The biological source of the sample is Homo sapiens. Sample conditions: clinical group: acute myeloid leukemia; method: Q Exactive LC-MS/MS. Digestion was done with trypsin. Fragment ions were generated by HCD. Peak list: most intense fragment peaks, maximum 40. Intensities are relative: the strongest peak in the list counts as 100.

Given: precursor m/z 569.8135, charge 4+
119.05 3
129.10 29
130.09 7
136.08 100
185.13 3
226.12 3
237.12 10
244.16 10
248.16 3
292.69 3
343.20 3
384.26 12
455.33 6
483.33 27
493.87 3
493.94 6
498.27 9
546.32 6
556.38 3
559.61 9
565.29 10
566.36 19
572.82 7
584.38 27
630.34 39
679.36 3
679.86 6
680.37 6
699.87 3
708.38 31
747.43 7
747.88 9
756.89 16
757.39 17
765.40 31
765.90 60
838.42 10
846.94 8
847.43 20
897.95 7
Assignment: KLAAVTYNGVDNNKNKGQLTK
Estimated probability: 0.99
Runners-up: -
Mods: none; Theoretical neutral mass: 2275.2284 Da; Error: -1.6 ppm; Share of listed intensity explained: 72%; Protein match: Septin-7 (SEPTIN7, Q16181); Taxon: Homo sapiens; Measured neutral mass: 2275.225 Da
Ion assignments: Y immonium 136.08, y(11)²⁺ 630.34, y(13)²⁺ 708.38, y(14)²⁺ 765.40, y(1)-H2O 129.10, b(6) 584.38, b(5) 483.33, b(6)-H2O 566.36, y(14)-NH3²⁺ M+1 757.39, y(14)-NH3²⁺ 756.89, b(4) 384.26, y(15)-NH3²⁺ 838.42, y(15)²⁺ 846.94, y(10)²⁺ 572.82, b(7) 747.43, y(1)-NH3 130.09, y(12)²⁺ M+1 680.37, a(5) 455.33, y(12)²⁺ 679.86, y(5) 546.32, y(13)-NH3²⁺ 699.87, int. LA 185.13, a(6) 556.38, int. QLT 343.20, y(2) 248.16, b(6)²⁺ 292.69